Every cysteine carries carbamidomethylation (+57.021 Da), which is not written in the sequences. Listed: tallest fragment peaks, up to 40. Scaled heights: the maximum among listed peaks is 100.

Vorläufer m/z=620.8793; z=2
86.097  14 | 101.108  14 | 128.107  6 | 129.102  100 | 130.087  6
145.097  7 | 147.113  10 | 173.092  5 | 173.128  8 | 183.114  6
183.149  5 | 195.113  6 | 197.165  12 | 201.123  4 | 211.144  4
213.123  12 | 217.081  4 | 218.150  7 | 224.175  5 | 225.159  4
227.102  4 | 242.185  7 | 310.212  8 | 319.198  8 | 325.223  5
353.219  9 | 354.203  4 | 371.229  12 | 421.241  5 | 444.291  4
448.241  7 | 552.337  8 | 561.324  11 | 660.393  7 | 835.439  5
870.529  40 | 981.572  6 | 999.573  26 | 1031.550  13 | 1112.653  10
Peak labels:
86.097 → immonium L/I
101.108 → a1
129.102 → y1-H2O
130.087 → y1-NH3
145.097 → int TA-CO
147.113 → y1
173.092 → int TA
183.149 → int PI-CO
201.123 → y2-NH3
211.144 → int PI
218.150 → y2
224.175 → b2-H2O
225.159 → b2-NH3
227.102 → int EP
242.185 → b2
310.212 → int PIV
319.198 → y3
353.219 → b3-H2O
354.203 → b3-NH3
371.229 → b3
448.241 → y4
552.337 → int PIVLE
561.324 → y5
660.393 → y6
870.529 → y8
999.573 → y9
1112.653 → y10
Matches: {"KIEPIVLETAK": "99%"}
Modified residues: none; Precursor error: +0.2 ppm; Intensity explained: 79%; Bond coverage: 9 of 10; Measured neutral mass: 1239.744 Da; Order not shown by the fragments: P4-I5

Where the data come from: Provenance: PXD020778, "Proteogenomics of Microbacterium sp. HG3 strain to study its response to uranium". The sample comes from Microbacterium sp. The sample: strain: HG3. Proteolysis: trypsin. Instrument for these spectra: Q Exactive HF.